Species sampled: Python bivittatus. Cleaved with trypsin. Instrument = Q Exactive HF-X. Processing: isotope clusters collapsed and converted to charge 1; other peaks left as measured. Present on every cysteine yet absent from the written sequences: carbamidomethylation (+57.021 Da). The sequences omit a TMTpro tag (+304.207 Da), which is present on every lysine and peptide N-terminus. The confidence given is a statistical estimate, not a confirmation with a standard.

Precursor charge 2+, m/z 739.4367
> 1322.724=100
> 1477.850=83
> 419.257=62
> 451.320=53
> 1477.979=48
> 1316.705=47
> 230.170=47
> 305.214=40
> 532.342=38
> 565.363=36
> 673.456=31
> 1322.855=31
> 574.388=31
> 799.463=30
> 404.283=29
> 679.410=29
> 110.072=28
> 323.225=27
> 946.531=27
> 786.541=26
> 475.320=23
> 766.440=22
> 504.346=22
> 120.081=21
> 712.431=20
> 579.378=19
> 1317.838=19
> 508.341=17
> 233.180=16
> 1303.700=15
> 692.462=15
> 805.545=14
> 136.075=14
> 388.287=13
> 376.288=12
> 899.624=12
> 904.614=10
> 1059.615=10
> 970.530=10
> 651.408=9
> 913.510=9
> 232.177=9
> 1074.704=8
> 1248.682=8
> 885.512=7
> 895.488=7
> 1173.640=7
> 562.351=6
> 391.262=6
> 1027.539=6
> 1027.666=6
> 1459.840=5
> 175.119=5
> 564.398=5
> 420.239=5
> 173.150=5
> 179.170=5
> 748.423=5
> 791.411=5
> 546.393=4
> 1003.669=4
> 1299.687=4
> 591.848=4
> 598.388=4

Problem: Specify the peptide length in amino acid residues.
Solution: Peptide length = 8 residues.

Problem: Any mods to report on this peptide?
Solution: No, none to report.

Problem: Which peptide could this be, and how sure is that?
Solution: NIFSFGGK (confidence 99%)

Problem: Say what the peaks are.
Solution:
m/z 120.081: imm(F)
m/z 305.214: whole tag
m/z 391.262: a1
m/z 419.257: b1
m/z 451.320: y1
m/z 504.346: a2
m/z 508.341: y2
m/z 532.342: b2
m/z 565.363: y3
m/z 651.408: a3
m/z 679.410: b3
m/z 712.431: y4
m/z 766.440: b4
m/z 799.463: y5
m/z 885.512: a5
m/z 913.510: b5
m/z 946.531: y6
m/z 970.530: b6
m/z 1059.615: y7
m/z 1477.850: p

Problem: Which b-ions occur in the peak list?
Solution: b1, b2, b3, b4, b5 and b6.